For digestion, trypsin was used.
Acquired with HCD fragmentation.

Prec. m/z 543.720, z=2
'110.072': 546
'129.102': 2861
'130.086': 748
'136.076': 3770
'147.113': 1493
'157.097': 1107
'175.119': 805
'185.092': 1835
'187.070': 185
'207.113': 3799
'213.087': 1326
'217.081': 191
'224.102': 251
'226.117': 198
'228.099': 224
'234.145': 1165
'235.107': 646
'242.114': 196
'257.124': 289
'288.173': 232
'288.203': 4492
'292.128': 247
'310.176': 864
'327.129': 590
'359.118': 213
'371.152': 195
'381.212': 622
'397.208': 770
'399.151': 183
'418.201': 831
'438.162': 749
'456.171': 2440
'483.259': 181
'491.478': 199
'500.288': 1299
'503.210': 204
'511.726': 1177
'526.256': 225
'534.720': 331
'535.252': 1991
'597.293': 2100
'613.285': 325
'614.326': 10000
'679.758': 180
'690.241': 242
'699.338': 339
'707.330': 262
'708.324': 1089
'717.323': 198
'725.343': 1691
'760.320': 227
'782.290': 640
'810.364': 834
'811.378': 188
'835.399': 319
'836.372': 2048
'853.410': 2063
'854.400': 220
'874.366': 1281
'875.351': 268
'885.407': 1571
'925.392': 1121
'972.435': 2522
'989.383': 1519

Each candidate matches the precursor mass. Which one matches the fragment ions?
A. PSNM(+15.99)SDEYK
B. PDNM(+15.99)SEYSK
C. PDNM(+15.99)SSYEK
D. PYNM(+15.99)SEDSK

B
b and y ions that find a matching peak: 4 for A, 11 for B, 8 for C and 3 for D.

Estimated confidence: fairly high, 90%
Fragment ions:
  136.076 imm. Y
  129.102 y1-H2O
  185.092 a2
  989.383 y8
  147.113 y1
  213.087 b2
  874.366 y7
  511.726 prec-CH4SO++
  234.145 y2
  925.392 y8-CH4SO
  810.364 y7-CH4SO
  397.208 y3
  130.086 y1-NH3
  327.129 b3
  534.720 prec-H2O++
  613.285 y5
  690.241 b6
  760.320 y6
  526.256 y4